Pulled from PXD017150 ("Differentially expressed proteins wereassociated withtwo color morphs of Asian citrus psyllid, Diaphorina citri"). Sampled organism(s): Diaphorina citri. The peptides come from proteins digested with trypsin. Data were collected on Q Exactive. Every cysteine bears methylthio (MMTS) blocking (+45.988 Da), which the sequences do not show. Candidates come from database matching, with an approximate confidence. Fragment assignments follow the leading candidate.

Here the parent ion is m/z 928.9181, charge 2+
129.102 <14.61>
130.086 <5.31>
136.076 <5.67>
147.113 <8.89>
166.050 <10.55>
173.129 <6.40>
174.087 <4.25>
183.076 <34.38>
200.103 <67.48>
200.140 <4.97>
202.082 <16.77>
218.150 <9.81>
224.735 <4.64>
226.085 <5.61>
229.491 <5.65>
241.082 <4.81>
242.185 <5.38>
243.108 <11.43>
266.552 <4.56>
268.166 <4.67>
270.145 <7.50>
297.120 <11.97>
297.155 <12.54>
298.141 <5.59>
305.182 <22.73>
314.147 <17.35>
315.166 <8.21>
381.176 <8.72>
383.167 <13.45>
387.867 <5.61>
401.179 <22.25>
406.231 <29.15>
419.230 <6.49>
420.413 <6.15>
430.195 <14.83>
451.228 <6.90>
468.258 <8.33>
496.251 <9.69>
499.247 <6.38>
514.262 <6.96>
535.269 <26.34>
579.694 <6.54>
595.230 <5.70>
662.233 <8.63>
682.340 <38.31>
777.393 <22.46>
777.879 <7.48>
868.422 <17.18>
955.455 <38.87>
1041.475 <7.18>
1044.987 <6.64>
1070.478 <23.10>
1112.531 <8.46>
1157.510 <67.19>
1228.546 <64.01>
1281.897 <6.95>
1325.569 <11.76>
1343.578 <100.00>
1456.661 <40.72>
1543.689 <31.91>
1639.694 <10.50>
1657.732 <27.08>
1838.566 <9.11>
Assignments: 1343.578 y_12, 200.103 b_2, 1157.510 y_10, 1228.546 y_11, 1456.661 y_13, 955.455 y_8, 682.340 y_6, 183.076 b_2-NH3, 1543.689 y_14, 406.231 y_4, 1657.732 y_15, 535.269 y_5, 1070.478 y_9, 305.182 y_3, 401.179 b_4, 314.147 b_3, 868.422 y_7, 202.082 NS internal, 430.195 NSLD internal, 129.102 y_1-H2O, 383.167 b_4-H2O, 297.155 NSL-H2O internal, 297.120 b_3-NH3, 1325.569 y_12-H2O, 243.108 QN internal, 1639.694 b_15, 218.150 y_2, 496.251 b_5-H2O, 147.113 y_1, 315.166 NSL internal, 514.262 b_5, 130.086 y_1-NH3, 200.140 y_2-H2O, 174.087 NS-CO internal
Top hit: AQNSLDASDSWFETSAK (0.99)
Theoretical neutral mass: 1855.8224 Da | Error: -0.4 ppm | Share of listed intensity explained: 80% | Bond coverage: 15 of 16 | Taxon: Diaphorina citri